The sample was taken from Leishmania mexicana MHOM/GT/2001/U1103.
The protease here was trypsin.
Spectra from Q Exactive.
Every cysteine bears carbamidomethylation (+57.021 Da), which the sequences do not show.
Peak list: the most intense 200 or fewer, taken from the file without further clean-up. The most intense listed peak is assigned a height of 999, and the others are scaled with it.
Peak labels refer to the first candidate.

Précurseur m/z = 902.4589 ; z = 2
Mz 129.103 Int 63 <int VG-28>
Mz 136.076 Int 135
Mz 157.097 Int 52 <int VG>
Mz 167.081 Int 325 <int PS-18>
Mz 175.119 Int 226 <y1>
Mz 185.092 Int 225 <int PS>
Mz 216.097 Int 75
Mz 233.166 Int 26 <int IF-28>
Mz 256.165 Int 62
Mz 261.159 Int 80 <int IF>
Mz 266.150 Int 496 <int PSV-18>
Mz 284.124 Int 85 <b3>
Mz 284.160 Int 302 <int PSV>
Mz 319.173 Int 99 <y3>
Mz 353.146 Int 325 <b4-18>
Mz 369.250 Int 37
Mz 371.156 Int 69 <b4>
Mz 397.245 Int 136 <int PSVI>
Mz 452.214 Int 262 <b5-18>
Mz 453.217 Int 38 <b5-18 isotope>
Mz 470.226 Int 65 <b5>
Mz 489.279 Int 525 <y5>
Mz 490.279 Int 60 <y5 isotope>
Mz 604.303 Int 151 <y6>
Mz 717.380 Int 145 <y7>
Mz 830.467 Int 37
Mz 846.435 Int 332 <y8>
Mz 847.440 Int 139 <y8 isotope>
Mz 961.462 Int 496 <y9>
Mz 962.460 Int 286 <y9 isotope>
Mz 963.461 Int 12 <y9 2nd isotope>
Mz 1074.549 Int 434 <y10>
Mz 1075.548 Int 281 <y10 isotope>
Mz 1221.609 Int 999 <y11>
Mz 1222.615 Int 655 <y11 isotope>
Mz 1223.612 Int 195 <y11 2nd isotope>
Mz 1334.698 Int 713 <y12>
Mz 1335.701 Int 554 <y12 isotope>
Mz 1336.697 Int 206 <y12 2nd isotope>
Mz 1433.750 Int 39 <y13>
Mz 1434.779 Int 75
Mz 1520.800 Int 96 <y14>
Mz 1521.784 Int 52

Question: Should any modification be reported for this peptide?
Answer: No modifications to list.

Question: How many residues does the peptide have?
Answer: 17 residues long.

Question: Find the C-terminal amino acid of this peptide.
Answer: The residue is arginine (R).

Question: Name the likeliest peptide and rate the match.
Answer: DAPSVIFIDEIDAVGSR (99%)

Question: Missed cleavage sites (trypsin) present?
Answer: There are none.

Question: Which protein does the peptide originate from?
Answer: ATP-dependent zinc metallopeptidase (LMXM_19_1590, E9ASB2), residues 208 to 224.

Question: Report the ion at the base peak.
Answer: m/z 1221.609 is assigned as y11, that is, the last 11 residues (FIDEIDAVGSR), charge 1+.

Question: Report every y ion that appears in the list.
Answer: y1, y3, y5, y6, y7, y8, y9, y10, y11, y12, y13 and y14.